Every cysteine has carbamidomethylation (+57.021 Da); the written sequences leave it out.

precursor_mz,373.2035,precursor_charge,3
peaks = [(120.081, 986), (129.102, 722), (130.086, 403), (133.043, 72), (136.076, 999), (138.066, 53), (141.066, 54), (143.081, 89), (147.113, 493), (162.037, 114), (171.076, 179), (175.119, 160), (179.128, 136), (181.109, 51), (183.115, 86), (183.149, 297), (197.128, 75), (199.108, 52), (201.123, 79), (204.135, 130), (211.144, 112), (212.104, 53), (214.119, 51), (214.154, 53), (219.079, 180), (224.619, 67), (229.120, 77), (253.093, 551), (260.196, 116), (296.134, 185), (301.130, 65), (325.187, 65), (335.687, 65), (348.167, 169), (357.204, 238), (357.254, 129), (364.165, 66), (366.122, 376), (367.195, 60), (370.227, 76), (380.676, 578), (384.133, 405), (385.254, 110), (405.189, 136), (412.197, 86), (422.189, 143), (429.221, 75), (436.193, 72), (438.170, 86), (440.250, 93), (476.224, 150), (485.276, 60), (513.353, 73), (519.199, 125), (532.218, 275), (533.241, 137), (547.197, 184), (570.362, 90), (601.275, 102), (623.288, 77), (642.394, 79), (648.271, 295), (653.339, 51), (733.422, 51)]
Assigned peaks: no assignments
Rank 1: unidentified
Observed mass: 1116.589 Da

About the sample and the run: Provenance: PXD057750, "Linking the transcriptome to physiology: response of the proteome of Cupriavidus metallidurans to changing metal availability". Sample origin: Cupriavidus metallidurans CH34. Conditions of this sample: medium: Tris-buffered mineral salt medium with sodium gluconate. Proteolytic enzyme: trypsin. The instrument in this experiment was Orbitrap Exploris 480; ions were fragmented by HCD.